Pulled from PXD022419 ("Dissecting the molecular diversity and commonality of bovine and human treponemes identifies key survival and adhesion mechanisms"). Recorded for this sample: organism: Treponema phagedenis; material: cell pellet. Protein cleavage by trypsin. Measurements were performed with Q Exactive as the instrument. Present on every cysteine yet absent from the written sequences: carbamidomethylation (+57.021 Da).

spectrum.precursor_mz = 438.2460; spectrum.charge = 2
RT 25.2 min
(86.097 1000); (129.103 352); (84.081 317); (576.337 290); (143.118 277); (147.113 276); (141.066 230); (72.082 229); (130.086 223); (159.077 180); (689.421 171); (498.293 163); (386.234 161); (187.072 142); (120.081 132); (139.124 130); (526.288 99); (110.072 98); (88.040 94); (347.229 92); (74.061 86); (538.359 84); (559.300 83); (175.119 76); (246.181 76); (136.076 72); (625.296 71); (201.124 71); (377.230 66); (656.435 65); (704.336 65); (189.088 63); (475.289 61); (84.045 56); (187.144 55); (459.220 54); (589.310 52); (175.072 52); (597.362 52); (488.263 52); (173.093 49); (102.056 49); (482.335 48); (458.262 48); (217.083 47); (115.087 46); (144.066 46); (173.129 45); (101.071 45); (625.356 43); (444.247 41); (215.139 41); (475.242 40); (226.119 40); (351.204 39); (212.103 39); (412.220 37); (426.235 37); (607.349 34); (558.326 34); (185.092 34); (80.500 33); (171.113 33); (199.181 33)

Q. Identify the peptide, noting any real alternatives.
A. ADLTQTVK (prob. 0.99)

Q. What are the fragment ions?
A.
72.082	immonium V
74.061	immonium T
84.045	immonium Q-NH3
84.081	immonium K-NH3
86.097	immonium L/I
88.040	immonium D
101.071	immonium Q
129.103	y1-H2O
130.086	y1-NH3
147.113	y1
159.077	a2
173.129	internal-TV-CO
187.072	b2
187.144	internal-LT-CO
201.124	internal-TV
215.139	internal-LT
246.181	y2
347.229	y3
444.247	internal-LTQT
458.262	y4-NH3
475.289	y4
558.326	y5-H2O
576.337	y5
689.421	y6

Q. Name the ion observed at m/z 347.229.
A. Ion: y3. m/z: 347.229. Corresponds to the last 3 residues (TVK), charge 1+.